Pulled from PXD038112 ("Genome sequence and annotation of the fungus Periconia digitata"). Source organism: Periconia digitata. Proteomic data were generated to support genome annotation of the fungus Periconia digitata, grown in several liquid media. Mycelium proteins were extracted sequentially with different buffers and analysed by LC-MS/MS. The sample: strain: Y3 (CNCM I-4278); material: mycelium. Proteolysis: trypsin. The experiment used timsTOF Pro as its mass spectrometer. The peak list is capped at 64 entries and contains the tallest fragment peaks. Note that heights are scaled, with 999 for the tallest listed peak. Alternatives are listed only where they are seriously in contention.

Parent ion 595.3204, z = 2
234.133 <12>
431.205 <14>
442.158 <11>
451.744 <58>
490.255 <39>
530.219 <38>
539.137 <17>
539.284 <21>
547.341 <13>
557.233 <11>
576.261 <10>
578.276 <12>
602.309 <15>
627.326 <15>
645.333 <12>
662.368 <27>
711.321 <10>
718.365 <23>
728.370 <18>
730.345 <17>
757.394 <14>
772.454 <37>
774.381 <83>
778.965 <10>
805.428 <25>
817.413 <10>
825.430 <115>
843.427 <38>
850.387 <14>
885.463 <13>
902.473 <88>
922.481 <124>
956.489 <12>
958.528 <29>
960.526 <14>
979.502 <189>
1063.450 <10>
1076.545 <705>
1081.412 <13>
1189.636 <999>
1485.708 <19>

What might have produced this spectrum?
IPGPYDLSISK (confidence 0.99)

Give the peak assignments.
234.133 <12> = ?
431.205 <14> = ?
442.158 <11> = ?
451.744 <58> = ?
490.255 <39> = y9^2
530.219 <38> = PGPYD internal
539.137 <17> = ?
539.284 <21> = ?
547.341 <13> = y5
557.233 <11> = ?
576.261 <10> = PYDLS internal
578.276 <12> = ?
602.309 <15> = ?
627.326 <15> = ?
645.333 <12> = ?
662.368 <27> = y6
711.321 <10> = ?
718.365 <23> = ?
728.370 <18> = ?
730.345 <17> = ?
757.394 <14> = ?
772.454 <37> = ?
774.381 <83> = ?
778.965 <10> = ?
805.428 <25> = ?
817.413 <10> = ?
825.430 <115> = y7
843.427 <38> = ?
850.387 <14> = ?
885.463 <13> = ?
902.473 <88> = ?
922.481 <124> = y8
956.489 <12> = ?
958.528 <29> = ?
960.526 <14> = ?
979.502 <189> = y9
1063.450 <10> = ?
1076.545 <705> = y10
1081.412 <13> = ?
1189.636 <999> = p
1485.708 <19> = ?

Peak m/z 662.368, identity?
m/z 662.368 is labelled y6, which refers to the last 6 residues (DLSISK), charge 1+.

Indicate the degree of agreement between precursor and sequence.
Referenced to the computed m/z of 595.3268, the error is -10.7 ppm.

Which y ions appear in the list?
y5, y6, y7, y8, y9 and y10.

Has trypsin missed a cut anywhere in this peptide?
Missed sites: 0.